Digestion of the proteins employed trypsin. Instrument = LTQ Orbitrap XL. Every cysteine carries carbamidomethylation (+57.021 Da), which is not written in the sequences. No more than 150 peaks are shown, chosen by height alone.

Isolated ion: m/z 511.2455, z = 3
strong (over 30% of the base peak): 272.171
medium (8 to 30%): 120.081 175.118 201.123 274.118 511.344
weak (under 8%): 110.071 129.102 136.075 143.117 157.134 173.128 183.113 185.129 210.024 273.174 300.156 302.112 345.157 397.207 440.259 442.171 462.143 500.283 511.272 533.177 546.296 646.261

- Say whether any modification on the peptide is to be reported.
  Modifications to report: none.

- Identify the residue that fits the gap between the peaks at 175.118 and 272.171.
  The gap equals 97.053 and corresponds to proline (P), which has a residue mass of 97.053.

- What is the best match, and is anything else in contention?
  DWCALADTVLDPR, 90%

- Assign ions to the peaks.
  157.134 is int AL-CO; 173.128 is int TV-CO; 175.118 is y1; 183.113 is int TV-H2O; 185.129 is int AL; 201.123 is int TV; 272.171 is y2; 273.174 is y2 iso1; 274.118 is a2; 300.156 is int LAD; 302.112 is b2; 345.157 is int CAL; 462.143 is b3; 500.283 is y4; 533.177 is b4; 646.261 is b5

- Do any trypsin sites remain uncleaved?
  No site was missed.